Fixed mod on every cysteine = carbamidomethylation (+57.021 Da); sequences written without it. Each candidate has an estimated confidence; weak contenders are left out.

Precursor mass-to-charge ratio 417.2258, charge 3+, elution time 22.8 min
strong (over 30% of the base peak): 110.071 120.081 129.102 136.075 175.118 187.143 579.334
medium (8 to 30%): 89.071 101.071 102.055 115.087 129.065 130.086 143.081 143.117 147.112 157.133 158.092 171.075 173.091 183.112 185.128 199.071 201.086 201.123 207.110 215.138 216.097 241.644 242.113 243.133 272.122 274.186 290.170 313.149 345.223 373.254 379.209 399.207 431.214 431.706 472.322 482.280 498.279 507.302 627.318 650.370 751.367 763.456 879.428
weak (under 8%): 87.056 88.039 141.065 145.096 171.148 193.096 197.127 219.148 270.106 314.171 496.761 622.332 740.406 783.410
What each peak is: 175.118: y1 | 579.334: y5 | 110.071: imm. H | 290.170: y5^2 | 216.097: b2 | 650.370: y6 | 102.055: imm. E | 345.223: y3 | 158.092: y1-NH3 | 763.456: y7 | 241.644: y4^2 | 199.071: b2-NH3 | 482.280: y4 | 272.122: int AAE | 314.171: int AEL | 87.056: imm. N | 270.106: b3-NH3
Sequence: TNAAELAPHGIR (prob. 99%)
Formula: C53H88N18O17
Calculated monoisotopic mass: 1248.6575 Da
Error: -1.5 ppm
Matched intensity: 31%
Backbone bonds with an ion: 7 of 11
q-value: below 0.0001
Protein: Ketoreductase domain-containing protein (PTTT1_LOCUS50457, A0A8J9TMW8)
Position in protein: 226-237
Protein's organism: Phaeodactylum tricornutum
Observed mass: 1248.656 Da
Probable co-eluting peptide: ACYDLEVHSR, 3+, precursor 417.19. Ions: 399.207: y3 | 498.279: y4 | 627.318: y5 | 740.406: y6

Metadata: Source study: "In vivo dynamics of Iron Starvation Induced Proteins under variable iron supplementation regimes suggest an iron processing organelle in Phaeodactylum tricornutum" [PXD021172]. Sample organism: Phaeodactylum tricornutum. Sample conditions: material: cells. Peptides were produced with trypsin as the protease. The peptides were measured on Q Exactive Plus.